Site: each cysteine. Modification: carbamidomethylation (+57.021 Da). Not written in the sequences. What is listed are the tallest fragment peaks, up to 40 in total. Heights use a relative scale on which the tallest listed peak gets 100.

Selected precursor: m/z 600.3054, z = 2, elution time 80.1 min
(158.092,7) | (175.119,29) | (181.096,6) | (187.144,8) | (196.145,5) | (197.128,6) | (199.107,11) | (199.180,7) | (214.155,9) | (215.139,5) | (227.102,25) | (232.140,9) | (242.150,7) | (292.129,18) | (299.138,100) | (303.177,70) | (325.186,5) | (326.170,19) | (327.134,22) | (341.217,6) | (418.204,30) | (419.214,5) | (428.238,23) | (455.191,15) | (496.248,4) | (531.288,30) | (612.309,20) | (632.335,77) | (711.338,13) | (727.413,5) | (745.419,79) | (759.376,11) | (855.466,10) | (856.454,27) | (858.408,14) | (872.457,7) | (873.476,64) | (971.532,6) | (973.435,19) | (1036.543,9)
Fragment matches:
175.119 → y1 +R
232.140 → y2 +G
303.177 → y3 +A
418.204 → y4 +D
531.288 → y5 +I
632.335 → y6 +T
745.419 → y7 +L
873.476 → y8 +Q
1036.543 → y9 +Y
327.134 → b2 +YY
455.191 → b3 +Q
158.092 → y1-NH3
727.413 → y7-H2O
855.466 → y8-H2O
856.454 → y8-NH3
428.238 → y8-H2O^2
299.138 → a2
187.144 → internal LT-CO
197.128 → internal LT-H2O
214.155 → internal QL-CO
215.139 → internal LT
242.150 → internal QL
292.129 → internal YQ
Putative IDs:
1) YYQLTIDAGR - 0.99
Mods: none
Chemical formula: C54H82N14O17
Theoretical neutral mass: 1198.5982 Da
Bond coverage: 9 of 9
Source protein: Oligoendopeptidase F (pepF, Q5LTK1)
Location: 95-104
Taxon: Ruegeria pomeroyi
Likely interfering peptide: PEVIFPGPEGR, 2+, precursor 599.31. Ions: b2 227.102, b3 326.170, y6 612.309, y7 759.376, y8 872.457, y9 971.532

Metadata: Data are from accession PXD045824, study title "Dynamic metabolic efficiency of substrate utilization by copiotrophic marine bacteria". Species listed for the study: Alteromonas macleodii and Ruegeria pomeroyi DSS-3. The sample: strain: DSS-3; material: cells; medium: acetate. Enzyme used for proteolysis: trypsin. Spectra were acquired on Orbitrap Fusion.